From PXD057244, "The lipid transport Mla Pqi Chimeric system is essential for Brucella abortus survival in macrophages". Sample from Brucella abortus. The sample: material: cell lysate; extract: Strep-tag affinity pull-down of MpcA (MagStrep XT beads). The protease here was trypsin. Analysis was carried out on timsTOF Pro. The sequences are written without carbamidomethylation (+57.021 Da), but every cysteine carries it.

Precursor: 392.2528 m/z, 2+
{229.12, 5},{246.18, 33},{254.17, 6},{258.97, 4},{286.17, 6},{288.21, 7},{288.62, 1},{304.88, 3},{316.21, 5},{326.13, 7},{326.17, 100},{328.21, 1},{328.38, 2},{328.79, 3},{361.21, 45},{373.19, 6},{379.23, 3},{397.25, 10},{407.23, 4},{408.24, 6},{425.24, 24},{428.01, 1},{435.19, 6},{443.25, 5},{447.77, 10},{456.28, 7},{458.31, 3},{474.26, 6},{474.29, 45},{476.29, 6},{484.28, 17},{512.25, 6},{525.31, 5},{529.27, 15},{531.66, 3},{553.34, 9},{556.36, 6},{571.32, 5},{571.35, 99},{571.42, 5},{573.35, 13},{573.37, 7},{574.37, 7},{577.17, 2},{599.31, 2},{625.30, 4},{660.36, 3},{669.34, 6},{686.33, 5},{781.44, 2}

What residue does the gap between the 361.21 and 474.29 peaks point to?
With a residue mass of 113.08, leucine or isoleucine (L/I) matches the gap of 113.08.

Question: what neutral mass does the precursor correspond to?
The m/z less the proton mass (1.00728), all multiplied by 2, is 782.491 Da.

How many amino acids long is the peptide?
The peptide is 7 residues long.

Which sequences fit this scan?
LVPLDVK (0.95)

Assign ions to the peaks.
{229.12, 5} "internal-LD",{246.18, 33} "y(2)",{254.17, 6} "unknown",{258.97, 4} "unknown",{286.17, 6} "y(5)++",{288.21, 7} "unknown",{288.62, 1} "unknown",{304.88, 3} "unknown",{316.21, 5} "unknown",{326.13, 7} "unknown",{326.17, 100} "internal-PLD",{328.21, 1} "unknown",{328.38, 2} "unknown",{328.79, 3} "unknown",{361.21, 45} "y(3)",{373.19, 6} "unknown",{379.23, 3} "unknown",{397.25, 10} "unknown",{407.23, 4} "unknown",{408.24, 6} "unknown",{425.24, 24} "internal-VPLD",{428.01, 1} "unknown",{435.19, 6} "unknown",{443.25, 5} "unknown",{447.77, 10} "unknown",{456.28, 7} "y(4)-H2O",{458.31, 3} "unknown",{474.26, 6} "unknown",{474.29, 45} "y(4)",{476.29, 6} "unknown",{484.28, 17} "unknown",{512.25, 6} "unknown",{525.31, 5} "unknown",{529.27, 15} "unknown",{531.66, 3} "unknown",{553.34, 9} "y(5)-H2O",{556.36, 6} "unknown",{571.32, 5} "unknown",{571.35, 99} "y(5)",{571.42, 5} "unknown",{573.35, 13} "unknown",{573.37, 7} "unknown",{574.37, 7} "unknown",{577.17, 2} "unknown",{599.31, 2} "unknown",{625.30, 4} "unknown",{660.36, 3} "unknown",{669.34, 6} "unknown",{686.33, 5} "unknown",{781.44, 2} "unknown"

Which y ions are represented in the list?
y2, y3, y4 and y5.

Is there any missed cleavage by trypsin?
None.

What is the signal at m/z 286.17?
The m/z 286.17 peak is y(5)++, meaning the last 5 residues (PLDVK), charge 2+.

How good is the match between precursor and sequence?
A theoretical m/z of 392.2524 puts the error at +1.1 ppm.